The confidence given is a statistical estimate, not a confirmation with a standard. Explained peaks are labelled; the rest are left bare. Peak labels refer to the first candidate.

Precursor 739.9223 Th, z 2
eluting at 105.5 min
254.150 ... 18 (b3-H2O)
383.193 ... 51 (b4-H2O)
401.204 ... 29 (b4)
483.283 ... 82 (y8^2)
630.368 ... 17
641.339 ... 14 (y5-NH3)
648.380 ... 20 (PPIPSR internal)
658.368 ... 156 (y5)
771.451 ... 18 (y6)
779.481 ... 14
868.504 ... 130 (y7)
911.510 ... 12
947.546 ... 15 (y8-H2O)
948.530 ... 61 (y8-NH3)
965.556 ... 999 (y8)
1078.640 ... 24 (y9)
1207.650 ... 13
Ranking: {"GLTEIPPIPSRIW": "90%"}
Modified residues: none; Molecular formula: C70H111N17O18; Error: +0.5 ppm; Backbone bonds with an ion: 5 of 12; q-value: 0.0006; Protein match: Keratocan (Kera, O35367); Protein positions: 63-75; Observed mass: 1477.830 Da; Termini: one end was not made by the enzyme; Order not fixed by the main ion series: G1-E4, P9-W13

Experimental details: Sample species: Mus musculus. The sample: strain: CBB6F1; material: mandible (dentary); genotype: wild type; treatment: post-mortem at 21 °C; time: 24 h post-mortem. Proteolysis: trypsin. The mass spectrometer used for acquisition was Q Exactive.